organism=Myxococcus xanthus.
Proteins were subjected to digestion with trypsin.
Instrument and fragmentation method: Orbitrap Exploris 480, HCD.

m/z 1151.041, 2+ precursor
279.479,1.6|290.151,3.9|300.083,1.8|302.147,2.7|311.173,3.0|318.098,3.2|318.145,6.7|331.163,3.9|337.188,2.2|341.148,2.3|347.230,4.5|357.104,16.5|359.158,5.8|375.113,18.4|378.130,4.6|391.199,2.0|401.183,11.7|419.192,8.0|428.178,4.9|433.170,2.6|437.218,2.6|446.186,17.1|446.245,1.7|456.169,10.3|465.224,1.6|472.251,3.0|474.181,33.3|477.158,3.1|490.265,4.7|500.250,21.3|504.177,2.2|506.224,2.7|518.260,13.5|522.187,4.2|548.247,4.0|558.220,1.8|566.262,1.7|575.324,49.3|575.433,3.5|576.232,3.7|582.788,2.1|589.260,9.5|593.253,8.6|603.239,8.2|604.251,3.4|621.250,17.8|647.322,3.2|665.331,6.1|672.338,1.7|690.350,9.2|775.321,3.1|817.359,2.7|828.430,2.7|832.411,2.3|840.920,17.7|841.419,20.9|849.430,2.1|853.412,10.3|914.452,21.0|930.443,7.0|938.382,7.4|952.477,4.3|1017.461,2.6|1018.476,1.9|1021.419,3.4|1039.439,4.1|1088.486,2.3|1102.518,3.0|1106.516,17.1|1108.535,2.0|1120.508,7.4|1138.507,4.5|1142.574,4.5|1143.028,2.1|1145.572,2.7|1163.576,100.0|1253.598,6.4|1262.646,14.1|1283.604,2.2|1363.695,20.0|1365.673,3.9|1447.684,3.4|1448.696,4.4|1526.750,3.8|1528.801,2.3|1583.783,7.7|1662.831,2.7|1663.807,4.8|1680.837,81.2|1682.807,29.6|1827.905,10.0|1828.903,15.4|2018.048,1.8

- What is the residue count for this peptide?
  21 residues long.

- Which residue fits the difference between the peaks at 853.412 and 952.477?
  The gap equals 99.065 and corresponds to valine (V), which has a residue mass of 99.068.

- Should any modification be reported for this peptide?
  No, none.

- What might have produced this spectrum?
  DDSGVFPGYTVPNVYDPMISK (confidence 99%)

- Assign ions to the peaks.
  1163.576 y10 | 1680.837 y15 | 575.324 y5 | 474.181 b5 | 914.452 y16++ | 841.419 y15++ M+1 | 1363.695 y12 | 375.113 b4 | 621.250 b6 | 840.920 y15++ | 446.186 a5 | 357.104 b4-H2O | 1828.903 y16 M+1 | 1262.646 y11 | 518.260 int. PGYTV | 853.412 y7 | 456.169 b5-H2O | 1827.905 y16 | 589.260 int. PNVYD | 690.350 y6 | 603.239 b6-H2O | 419.192 int. PGYT | 1583.783 y14 | 938.382 b9 | 1120.508 b11-H2O | 318.145 int. PGY | 359.158 int. DSGV | 1663.807 y15-NH3 | 347.230 y3 | 1138.507 b11 | 952.477 y8 | 1039.439 b10 | 1526.750 y13 | 1021.419 b10-H2O | 318.098 b3 | 775.321 b8 | 311.173 int. VPN | 1662.831 y15-H2O | 1145.572 y10-H2O | 832.411 y15-NH3++ | 391.199 int. SGVF | 300.083 b3-H2O | 672.338 y6-H2O

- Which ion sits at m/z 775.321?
  m/z 775.321, ion b8, the first 8 residues (DDSGVFPG), charge 1+.

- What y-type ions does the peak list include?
  y3, y5, y6, y7, y8, y10, y11, y12, y13, y14, y15 and y16.

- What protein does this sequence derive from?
  Acetyl-CoA carboxylase biotin carboxylase subunit (accC, A0A7Y4IMD7), residues 369 to 389; number of other genes with the same peptide: 1.

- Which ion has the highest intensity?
  The peak at m/z 1163.576 comes from y10, that is, the last 10 residues (PNVYDPMISK), charge 1+.